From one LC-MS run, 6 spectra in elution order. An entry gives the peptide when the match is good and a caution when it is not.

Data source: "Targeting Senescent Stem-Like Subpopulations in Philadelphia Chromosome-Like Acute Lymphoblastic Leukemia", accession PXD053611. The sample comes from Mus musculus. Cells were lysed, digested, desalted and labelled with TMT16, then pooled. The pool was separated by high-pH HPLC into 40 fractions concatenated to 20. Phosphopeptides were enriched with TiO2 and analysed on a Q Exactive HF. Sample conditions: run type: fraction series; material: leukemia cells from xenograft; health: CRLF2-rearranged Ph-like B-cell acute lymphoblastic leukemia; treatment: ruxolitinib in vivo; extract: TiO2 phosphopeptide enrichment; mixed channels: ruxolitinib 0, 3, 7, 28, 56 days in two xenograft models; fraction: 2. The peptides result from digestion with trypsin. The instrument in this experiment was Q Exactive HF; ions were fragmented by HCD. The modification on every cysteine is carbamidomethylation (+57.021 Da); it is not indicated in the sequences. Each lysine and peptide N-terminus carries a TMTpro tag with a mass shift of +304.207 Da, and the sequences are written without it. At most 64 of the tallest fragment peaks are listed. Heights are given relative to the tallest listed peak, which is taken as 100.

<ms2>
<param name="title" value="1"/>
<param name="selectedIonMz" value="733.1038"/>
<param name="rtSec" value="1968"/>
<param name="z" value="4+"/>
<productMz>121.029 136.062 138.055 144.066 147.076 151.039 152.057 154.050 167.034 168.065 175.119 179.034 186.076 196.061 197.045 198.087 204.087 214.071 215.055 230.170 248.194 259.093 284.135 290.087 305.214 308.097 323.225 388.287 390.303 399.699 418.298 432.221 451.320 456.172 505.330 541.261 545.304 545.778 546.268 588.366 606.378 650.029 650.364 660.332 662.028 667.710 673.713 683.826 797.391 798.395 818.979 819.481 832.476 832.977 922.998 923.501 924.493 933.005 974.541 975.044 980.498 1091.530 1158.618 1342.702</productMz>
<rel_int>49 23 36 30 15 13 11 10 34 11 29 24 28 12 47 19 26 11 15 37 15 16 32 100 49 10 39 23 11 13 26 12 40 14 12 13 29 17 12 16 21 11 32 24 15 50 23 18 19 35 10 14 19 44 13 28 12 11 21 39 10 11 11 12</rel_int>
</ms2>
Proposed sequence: no peptide assigned

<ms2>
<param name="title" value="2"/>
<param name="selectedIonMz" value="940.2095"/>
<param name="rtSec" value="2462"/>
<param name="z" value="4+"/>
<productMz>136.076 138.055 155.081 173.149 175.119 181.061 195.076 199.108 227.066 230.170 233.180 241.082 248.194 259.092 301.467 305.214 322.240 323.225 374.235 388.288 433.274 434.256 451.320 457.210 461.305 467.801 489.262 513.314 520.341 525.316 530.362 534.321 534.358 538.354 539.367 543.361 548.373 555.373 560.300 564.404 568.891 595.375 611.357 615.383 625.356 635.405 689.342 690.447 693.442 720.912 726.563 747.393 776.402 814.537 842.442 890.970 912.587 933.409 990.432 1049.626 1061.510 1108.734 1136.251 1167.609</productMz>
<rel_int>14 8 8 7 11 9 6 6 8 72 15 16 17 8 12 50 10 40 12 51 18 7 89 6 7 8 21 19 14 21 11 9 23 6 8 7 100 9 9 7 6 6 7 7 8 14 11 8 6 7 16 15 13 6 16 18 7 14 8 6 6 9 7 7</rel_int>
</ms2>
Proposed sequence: not identified

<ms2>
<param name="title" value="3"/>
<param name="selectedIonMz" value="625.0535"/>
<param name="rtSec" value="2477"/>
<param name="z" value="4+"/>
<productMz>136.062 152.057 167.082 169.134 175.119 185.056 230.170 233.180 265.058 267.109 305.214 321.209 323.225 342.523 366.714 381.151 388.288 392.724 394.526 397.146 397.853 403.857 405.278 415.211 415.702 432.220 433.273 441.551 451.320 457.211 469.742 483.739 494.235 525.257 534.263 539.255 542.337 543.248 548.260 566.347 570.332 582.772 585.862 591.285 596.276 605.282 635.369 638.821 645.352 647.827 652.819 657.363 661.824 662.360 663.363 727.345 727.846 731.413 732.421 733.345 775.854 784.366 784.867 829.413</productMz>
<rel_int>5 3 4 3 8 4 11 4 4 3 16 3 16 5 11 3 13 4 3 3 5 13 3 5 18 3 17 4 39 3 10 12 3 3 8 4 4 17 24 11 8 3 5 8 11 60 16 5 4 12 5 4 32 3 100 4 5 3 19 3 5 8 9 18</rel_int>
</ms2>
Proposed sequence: no peptide assigned

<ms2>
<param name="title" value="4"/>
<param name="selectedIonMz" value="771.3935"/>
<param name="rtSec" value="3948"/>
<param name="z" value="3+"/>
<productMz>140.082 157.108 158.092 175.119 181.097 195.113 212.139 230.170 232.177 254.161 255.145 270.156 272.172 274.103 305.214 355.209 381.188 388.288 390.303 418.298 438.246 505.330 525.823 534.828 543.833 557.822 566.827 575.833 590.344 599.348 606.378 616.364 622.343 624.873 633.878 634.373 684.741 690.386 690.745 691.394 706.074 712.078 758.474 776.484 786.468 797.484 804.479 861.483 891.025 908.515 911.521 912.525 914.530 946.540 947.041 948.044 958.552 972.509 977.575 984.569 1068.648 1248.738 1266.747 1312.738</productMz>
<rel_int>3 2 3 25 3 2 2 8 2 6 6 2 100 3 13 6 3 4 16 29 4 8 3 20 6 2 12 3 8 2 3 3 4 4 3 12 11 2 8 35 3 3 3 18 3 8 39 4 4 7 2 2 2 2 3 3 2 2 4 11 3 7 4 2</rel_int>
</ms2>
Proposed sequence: ISEGLPT(+79.97)PTKM(+15.99)T(+79.97)PR
Probability correct: 0.95
Modifications: phosphorylation on T7, oxidation on M11 and phosphorylation on T12 | Backbone bonds with an ion: 7 of 13 | Protein's organism: Mus musculus
Peaks accounted for: 175.119 y1 | 272.172 y2 | 418.298 b1 | 505.330 b2 | 634.373 b3 | 691.394 b4 | 804.479 b5 | 157.108 y1-H2O | 158.092 y1-NH3 | 254.161 y2-H2O | 255.145 y2-NH3 | 355.209 y3-H3PO4 | 566.827 y7-H3PO4++ | 616.364 b3-H2O | 786.468 b5-H2O | 984.569 b7-H3PO4 | 390.303 a1 | 606.378 a3 | 776.484 a5 | 274.103 SEG internal | 305.214 cleaved tag

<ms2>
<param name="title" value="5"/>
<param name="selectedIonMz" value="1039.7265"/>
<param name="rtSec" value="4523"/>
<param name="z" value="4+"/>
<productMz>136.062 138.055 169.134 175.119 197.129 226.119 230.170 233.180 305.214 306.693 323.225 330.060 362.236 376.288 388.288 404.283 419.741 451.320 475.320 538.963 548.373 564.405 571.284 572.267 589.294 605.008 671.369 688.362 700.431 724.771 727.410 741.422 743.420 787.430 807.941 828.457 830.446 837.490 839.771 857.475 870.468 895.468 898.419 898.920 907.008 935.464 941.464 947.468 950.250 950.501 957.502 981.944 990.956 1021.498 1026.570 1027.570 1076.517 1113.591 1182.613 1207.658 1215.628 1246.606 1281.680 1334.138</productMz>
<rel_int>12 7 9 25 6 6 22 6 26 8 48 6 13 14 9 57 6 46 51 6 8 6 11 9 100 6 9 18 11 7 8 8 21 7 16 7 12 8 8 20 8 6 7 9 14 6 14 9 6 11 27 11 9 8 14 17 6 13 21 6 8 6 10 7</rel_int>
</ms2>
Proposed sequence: not identified

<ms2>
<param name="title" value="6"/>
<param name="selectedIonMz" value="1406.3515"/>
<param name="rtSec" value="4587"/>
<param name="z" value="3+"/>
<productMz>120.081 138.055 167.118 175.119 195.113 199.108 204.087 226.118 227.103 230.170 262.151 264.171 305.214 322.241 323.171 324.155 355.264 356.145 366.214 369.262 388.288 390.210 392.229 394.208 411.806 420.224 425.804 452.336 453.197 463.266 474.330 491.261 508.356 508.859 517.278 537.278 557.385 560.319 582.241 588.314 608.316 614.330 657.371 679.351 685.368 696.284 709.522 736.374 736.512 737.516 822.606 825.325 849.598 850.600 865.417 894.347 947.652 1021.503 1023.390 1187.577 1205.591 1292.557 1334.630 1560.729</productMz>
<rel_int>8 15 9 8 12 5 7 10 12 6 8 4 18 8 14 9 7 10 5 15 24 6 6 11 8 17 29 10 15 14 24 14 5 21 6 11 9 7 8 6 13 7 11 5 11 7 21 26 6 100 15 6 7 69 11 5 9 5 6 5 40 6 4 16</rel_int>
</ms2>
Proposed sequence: none found